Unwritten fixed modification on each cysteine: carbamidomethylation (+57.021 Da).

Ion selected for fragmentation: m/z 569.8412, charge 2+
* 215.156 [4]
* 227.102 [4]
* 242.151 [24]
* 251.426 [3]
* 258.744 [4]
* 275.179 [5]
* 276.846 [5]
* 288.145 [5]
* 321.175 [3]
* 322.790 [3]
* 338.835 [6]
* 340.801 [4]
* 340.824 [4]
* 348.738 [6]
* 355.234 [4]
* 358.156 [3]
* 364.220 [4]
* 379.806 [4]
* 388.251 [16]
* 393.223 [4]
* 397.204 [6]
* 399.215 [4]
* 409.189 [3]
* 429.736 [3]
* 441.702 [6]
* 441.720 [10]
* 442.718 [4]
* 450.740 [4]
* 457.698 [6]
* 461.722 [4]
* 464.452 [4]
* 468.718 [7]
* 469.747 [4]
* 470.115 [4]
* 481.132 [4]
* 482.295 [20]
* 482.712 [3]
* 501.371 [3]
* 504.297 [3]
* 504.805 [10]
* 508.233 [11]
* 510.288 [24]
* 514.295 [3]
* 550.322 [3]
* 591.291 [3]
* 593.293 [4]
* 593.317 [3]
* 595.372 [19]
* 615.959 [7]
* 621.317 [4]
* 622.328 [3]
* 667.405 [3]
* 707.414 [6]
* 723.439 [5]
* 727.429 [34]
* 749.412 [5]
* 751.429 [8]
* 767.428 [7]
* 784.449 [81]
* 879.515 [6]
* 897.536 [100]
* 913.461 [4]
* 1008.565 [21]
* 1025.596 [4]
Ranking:
#1 LQLGPEILQK, almost certain
Mods: none
Mass error: -6.9 ppm
Share of listed intensity explained: 55%
Bonds covered: 5 of 9
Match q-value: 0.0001
Neutral mass: 1137.668 Da
Order not fixed by the main ion series: P5-I7, L8-K10
Ion assignments:
y8 897.54
y7 784.45
y6 727.43
b2 242.15
y9-NH3 1008.57
y3 388.25
b7 751.43
y7-NH3 767.43
int. LGPE 397.20
y8-H2O 879.52
a7 723.44
b3 355.23
b6-NH3 621.32
y9 1025.60
int. PE 227.10
y6++ 364.22
y9-H2O++ 504.30

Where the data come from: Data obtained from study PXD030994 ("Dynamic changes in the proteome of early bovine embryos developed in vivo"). Sample species: Bos taurus. Proteins were digested with trypsin. Instrument used: timsTOF Pro.